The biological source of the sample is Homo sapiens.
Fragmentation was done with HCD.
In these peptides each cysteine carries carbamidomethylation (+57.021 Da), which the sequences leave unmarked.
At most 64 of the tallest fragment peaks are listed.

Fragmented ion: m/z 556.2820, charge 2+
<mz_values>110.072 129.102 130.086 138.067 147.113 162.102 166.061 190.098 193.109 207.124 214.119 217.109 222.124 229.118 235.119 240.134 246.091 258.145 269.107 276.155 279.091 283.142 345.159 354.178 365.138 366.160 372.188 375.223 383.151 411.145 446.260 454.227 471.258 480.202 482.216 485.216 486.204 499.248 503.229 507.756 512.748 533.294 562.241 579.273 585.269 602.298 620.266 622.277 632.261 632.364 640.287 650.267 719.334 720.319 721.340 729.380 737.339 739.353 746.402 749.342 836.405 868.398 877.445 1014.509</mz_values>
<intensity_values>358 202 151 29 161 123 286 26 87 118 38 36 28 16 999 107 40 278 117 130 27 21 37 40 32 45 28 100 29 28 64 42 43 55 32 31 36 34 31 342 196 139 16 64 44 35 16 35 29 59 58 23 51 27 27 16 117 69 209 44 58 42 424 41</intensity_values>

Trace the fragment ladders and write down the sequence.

The precursor at m/z 556.2820 with charge 2+ has a neutral mass of 1110.549 Da.

y ions, from the C-terminus, starting at water plus a proton (19.018):
y1 147.113: +128.095 = K
y2 276.155: +129.042 = E
y3 375.223: +99.068 = V
y4 446.260: +71.037 = A
y5 533.294: +87.034 = S
y6 632.364: +99.070 = V
y7 746.402: +114.038 = N
y8 877.445: +131.043 = M
y9 1014.509: +137.064 = H
Difference between MH+ and the last y ion: 97.05 = P

b fragments, read from the N-terminus, starting with one proton (1.007):
b2 235.119: +234.112 = tentatively A + Y, or F + S, or H + P, order unknown
b3 366.160: +131.041 = M
b4 480.202: +114.042 = N
b5 579.273: +99.071 = V
b7 737.339: +158.066 = tentatively A + S, or G + T, order unknown
b8 836.405: +99.066 = V
From the final b ion to the full peptide (MH+, water subtracted): 257.14 = tentatively E + K, or R + T, order unknown

The match is PHMNVSAVEK (calculated mass 1110.549 Da).

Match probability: 0.99
Identified fragments: y1 147.113; y2 276.155; y3 375.223; y4 446.260; y5 533.294; y6 632.364; y7 746.402; y8 877.445; y9 1014.509; y9^2+ 507.756; b2 235.119; b3 366.160; b4 480.202; b5 579.273; b7 737.339; b8 836.405; y1-18 129.102; y1-17 130.086; y2-18 258.145; y7-17 729.380; y9-17^2+ 499.248; b2-18 217.109; b5-17 562.241; b7-18 719.334; b7-17 720.319; a2 207.124; int NV 214.119; int VE 229.118; int MN 246.091; int HM 269.107; int MNV 345.159; int NVSA 372.188; int HMN 383.151; int HMNV 482.216; Imm-H 110.072